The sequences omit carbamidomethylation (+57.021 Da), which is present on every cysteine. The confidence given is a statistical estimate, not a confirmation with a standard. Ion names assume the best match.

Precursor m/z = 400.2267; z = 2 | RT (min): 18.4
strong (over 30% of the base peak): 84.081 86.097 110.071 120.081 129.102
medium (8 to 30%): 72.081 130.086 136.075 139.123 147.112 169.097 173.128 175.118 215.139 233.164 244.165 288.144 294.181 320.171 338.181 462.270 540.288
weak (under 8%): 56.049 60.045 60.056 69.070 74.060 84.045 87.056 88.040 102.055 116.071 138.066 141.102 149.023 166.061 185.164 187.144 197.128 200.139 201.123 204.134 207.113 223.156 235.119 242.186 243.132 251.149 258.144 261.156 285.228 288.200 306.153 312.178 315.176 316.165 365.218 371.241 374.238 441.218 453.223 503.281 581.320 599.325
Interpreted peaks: 60.045 (a1); 84.081 (immonium K-NH3); 86.097 (immonium L/I); 110.071 (immonium H); 120.081 (immonium F); 129.102 (y1-H2O); 130.086 (y1-NH3); 141.102 (int(PA-CO)); 147.112 (y1); 169.097 (int(PA)); 173.128 (a2); 201.123 (b2); 223.156 (int(LH-CO)); 235.119 (int(HP)); 251.149 (int(LH)); 294.181 (y2); 306.153 (int(HPA)); 316.165 (int(PAF)); 320.171 (b3-H2O); 338.181 (b3); 365.218 (y3); 453.223 (int(HPAF)); 462.270 (y4); 599.325 (y5)
First choice: SLHPAFK
Confidence in the match: almost certain
Other contenders: nothing close
Modified residues: none; Elemental formula: C38H58N10O9; Precursor mass error: +0.0 ppm; Matched intensity: 66%; Backbone bonds with an ion: 5 of 6; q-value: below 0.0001; Order taken from the database: S1-L2

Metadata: The sample analysed here came from Schistosoma mansoni. The sample: material: male head; time: adult, 45 days after mouse infection; sex: male. Protease: trypsin.